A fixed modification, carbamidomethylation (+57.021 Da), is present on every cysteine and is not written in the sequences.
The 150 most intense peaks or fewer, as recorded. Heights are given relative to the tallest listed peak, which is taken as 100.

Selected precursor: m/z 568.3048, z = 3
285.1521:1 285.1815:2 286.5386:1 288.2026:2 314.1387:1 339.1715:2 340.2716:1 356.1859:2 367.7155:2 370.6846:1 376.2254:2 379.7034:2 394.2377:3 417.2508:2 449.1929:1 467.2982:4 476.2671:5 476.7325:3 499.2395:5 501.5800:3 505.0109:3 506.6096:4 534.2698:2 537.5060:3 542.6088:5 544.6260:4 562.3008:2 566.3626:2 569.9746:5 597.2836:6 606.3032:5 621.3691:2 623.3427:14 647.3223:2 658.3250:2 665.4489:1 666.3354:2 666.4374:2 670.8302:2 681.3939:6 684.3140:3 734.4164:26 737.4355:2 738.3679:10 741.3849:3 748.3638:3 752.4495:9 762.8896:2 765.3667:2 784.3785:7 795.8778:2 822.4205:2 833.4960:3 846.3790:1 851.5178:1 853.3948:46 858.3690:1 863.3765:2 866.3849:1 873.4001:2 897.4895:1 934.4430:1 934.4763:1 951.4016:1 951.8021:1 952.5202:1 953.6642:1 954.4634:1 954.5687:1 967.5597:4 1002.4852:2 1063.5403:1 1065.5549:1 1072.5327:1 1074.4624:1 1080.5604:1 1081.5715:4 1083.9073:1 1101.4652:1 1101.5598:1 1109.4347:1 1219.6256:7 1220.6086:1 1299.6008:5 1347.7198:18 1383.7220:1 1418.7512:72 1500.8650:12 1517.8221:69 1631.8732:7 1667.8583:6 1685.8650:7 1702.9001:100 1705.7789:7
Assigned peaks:
ion	m/z
b3	285.1521
b4-NH3	339.1715
b4	356.1859
b8-NH3(2+)	367.7155
b8(2+)	376.2254
b9-NH3(2+)	417.2508
y3	476.2671
y7(2+)	476.7325
y13(3+)	506.6096
y14(3+)	544.6260
parent-H2O(3+)	562.3008
internal PGLVDD	597.2836
y4-NH3	606.3032
y4	623.3427
b8-NH3	734.4164
y5	738.3679
b9-NH3	833.4960
y6	853.3948
y7-H2O	934.4430
b11-NH3	1063.5403
y8	1065.5549
b11	1080.5604
y10	1219.6256
y11	1347.7198
y12	1418.7512
y13	1517.8221
y14	1631.8732
parent	1702.9001
Match: ANVAKPGLVDDFEK[+72.0211]K (prob. 40%) / ANVAKPGLVDDFEKK[+72.0211] (prob. 35%) / anything else (prob. 25%)
Too few site-determining ions to place the modification firmly.

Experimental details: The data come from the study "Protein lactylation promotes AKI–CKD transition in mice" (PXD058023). The sample comes from Mus musculus. Sample conditions: material: kidney. Enzyme used for proteolysis: trypsin. The peptides were measured on timsTOF Pro. These are deconvoluted peaks, so an ion of higher charge, the precursor included, can appear at its 1+ m/z.